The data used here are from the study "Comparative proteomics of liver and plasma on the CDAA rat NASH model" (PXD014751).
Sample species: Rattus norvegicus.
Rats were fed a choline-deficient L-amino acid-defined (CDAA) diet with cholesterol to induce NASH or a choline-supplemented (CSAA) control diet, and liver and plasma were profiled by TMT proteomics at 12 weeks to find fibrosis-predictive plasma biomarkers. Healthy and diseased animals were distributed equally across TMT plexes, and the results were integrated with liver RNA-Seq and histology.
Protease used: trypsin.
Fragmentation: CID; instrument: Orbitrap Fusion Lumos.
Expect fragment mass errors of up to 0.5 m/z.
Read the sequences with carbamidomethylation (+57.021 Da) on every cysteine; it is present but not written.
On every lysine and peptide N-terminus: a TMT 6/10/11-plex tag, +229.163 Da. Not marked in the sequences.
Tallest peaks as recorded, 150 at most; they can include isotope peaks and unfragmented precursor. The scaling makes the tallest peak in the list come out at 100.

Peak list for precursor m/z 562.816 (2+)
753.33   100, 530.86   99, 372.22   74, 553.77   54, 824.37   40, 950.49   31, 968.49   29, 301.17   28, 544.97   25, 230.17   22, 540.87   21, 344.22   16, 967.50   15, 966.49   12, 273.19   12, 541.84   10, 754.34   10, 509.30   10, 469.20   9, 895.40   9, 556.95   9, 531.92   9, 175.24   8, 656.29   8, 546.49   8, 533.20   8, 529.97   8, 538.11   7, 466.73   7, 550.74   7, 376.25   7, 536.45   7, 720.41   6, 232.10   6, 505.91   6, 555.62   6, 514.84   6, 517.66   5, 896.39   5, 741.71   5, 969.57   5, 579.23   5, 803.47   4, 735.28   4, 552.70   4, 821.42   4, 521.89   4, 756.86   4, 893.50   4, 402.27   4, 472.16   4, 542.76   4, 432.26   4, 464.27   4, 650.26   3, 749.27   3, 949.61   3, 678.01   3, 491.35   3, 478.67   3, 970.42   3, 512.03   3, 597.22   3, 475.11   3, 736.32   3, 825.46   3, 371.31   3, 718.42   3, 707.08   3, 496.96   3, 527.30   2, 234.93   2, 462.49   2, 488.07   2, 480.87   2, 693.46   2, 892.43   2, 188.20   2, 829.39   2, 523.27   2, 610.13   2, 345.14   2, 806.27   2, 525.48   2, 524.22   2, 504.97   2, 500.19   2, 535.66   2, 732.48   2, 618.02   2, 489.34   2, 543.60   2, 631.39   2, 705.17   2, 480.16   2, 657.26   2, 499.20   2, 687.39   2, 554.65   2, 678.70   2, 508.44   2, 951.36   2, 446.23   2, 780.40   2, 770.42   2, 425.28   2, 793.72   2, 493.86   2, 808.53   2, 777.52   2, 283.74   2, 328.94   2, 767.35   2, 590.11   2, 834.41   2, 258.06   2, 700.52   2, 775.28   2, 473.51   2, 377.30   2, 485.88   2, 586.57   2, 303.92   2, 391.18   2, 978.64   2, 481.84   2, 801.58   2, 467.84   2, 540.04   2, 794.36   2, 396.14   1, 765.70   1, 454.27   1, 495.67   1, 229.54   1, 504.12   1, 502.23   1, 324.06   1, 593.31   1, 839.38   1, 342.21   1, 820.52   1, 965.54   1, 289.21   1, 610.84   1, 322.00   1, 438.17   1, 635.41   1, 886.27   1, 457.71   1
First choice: AAPPPGTER
Probability: 0.99
Runners-up: n/a
Matched intensity: 41%
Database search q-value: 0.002
Protein match: Calpastatin (Cast, P27321)
Residues: 559-567
Protein's organism: Rattus norvegicus
Specificity: one end was not made by the enzyme
Order not fixed by the main ion series: P4-G6
Labelled peaks:
175.24,y1+
273.19,a1+
301.17,b1+
344.22,a2+
372.22,b2+
469.20,b3+
553.77,precursor-H2O++
656.29,y6+
657.26,y6+ iso1
720.41,b6+
753.33,y7+
754.34,y7+ iso1
803.47,b7-H2O+
821.42,b7+
824.37,y8+
825.46,y8+ iso1
950.49,b8+
951.36,b8+ iso1